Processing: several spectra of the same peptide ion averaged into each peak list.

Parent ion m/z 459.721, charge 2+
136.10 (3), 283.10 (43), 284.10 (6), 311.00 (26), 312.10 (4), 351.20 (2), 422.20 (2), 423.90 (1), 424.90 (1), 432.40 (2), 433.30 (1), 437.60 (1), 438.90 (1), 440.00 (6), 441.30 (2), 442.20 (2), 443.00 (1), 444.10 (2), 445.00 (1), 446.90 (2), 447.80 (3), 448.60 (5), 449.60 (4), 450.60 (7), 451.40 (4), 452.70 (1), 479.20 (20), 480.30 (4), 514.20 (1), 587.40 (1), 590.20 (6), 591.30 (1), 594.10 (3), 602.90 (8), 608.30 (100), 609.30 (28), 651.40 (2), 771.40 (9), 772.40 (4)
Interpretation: FYEGAGFK
Estimated confidence: near certain
Formula: C45H59N9O12
Theoretical neutral mass: 917.4283 Da
Explained intensity: 76%
Bonds covered: 4 of 7
Order not fixed by the main ion series: G4-A5, G6-K8
Annotated peaks: 136.10 -> Imm-Y, 283.10 -> a2, 311.00 -> b2, 351.20 -> y3, 440.00 -> b3, 479.20 -> y5 or b4-H2O, 590.20 -> y6-H2O, 608.30 -> y6, 609.30 -> y6 isotope, 771.40 -> y7

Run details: Sample: Rattus norvegicus. Ions fragmented via CID. Low-resolution MS/MS; allow 0.5 m/z on fragment masses.